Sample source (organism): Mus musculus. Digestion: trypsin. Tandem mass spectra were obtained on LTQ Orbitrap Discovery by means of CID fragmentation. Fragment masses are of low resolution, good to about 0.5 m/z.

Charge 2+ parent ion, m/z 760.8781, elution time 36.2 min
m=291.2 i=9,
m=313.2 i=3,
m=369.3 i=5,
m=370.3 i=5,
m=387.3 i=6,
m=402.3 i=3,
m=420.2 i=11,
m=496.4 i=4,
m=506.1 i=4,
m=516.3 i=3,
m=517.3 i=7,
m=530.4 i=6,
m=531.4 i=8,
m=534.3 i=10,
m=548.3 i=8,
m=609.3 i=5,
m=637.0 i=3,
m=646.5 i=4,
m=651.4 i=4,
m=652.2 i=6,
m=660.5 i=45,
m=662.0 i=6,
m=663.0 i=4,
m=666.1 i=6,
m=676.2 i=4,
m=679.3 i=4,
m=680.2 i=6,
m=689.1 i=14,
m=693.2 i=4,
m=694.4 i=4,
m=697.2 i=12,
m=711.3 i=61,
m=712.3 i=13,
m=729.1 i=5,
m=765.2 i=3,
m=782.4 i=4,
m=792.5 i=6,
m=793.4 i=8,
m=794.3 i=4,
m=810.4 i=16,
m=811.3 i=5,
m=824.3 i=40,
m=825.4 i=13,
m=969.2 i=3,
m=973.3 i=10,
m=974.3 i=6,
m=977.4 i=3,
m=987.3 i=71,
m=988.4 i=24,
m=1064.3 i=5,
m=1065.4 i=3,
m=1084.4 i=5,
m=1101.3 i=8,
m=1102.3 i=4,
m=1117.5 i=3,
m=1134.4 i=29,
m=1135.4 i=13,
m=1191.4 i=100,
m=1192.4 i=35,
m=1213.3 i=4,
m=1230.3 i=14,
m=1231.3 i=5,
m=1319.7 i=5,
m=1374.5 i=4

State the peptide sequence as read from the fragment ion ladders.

The precursor's neutral mass is 1519.742 Da, given m/z 760.8781 and charge 2+.

y ladder from the C-terminus, baseline water + proton = 19.018:
y(n) 291.2: +272.2 = an unread stretch
y(n) 420.2: +129.0 = E
y(n) 548.3: +128.1 = K/Q
y(n) 711.3: +163.0 = Y
y(n) 824.3: +113.0 = L/I
y(n) 987.3: +163.0 = Y
y(n) 1134.4: +147.1 = F
y(n) 1191.4: +57.0 = G
y(n) 1319.7: +128.3 = K/Q
Beyond the last y ion, up to the whole peptide (MH+): 201.0 = possibly N + S (order not shown)

Start at 1.007 (a proton) and follow the b series from the N-terminus:
b(n) 387.3: +386.3 = an unread stretch
b(n) 534.3: +147.0 = F
b(n) 697.2: +162.9 = Y
b(n) 810.4: +113.2 = L/I
b(n) 973.3: +162.9 = Y
b(n) 1101.3: +128.0 = K/Q
b(n) 1230.3: +129.0 = E
b(n) 1374.5: +144.2 = possibly G + S (order not shown)
Delta (MH+ - H2O - last b): 128.2 = K/Q

What the steps support is (201.0 Da)(K/Q)GFYLY(K/Q)E(144.2 Da)(K/Q); they leave the rest open. Any L could be I.

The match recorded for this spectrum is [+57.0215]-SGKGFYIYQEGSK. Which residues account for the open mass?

Gap 201.0 -> [+57.0215]-SG (201.075)
Gap 144.2 -> GS (144.053)
Its calculated mass is 1519.731 Da, and the precursor gives 1519.742.

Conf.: 0.85
Peaks accounted for: 291.2 is y(3), 313.2 is b(3)-NH3, 387.3 is b(4), 420.2 is y(4), 506.1 is a(5), 516.3 is b(5)-H2O, 517.3 is b(5)-NH3, 534.3 is b(5), 548.3 is y(5), 660.5 is y(11)++, 679.3 is b(6)-H2O, 689.1 is y(12)++, 693.2 is y(6)-H2O, 697.2 is b(6), 711.3 is y(6), 712.3 is y(6) isotope, 782.4 is a(7), 792.5 is b(7)-H2O, 793.4 is b(7)-NH3, 794.3 is b(7)-NH3 isotope, 810.4 is b(7), 811.3 is b(7) isotope, 824.3 is y(7), 825.4 is y(7) isotope, 973.3 is b(8), 974.3 is b(8) isotope, 987.3 is y(8), 988.4 is y(8) isotope, 1084.4 is b(9)-NH3, 1101.3 is b(9), 1102.3 is b(9) isotope, 1117.5 is y(9)-NH3, 1134.4 is y(9), 1135.4 is y(9) isotope, 1191.4 is y(10), 1192.4 is y(10) isotope, 1230.3 is b(10), 1231.3 is b(10) isotope, 1319.7 is y(11), 1374.5 is b(12)